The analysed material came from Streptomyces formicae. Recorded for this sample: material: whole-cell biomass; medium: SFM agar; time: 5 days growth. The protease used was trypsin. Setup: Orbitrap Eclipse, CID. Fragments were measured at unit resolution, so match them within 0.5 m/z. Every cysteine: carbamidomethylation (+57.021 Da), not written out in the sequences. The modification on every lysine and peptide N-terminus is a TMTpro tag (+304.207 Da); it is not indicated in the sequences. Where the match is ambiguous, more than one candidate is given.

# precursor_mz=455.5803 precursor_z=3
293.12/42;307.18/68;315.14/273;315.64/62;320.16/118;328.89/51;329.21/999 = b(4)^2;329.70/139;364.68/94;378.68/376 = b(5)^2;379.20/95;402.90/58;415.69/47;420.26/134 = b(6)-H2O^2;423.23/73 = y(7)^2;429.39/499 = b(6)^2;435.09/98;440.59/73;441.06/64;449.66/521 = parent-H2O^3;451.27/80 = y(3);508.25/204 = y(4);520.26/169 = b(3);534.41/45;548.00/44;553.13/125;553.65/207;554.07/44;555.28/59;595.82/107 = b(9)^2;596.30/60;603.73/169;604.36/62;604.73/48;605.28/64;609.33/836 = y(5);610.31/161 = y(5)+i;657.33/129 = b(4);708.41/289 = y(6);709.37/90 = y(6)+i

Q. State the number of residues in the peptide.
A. 10 amino acid residues.

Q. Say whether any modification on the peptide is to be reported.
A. No.

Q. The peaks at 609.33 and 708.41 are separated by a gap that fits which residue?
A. Measured gap 99.08 versus residue mass 99.07: a match to valine (V).

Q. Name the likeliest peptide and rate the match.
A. GGTHVTGFER (confidence 0.99)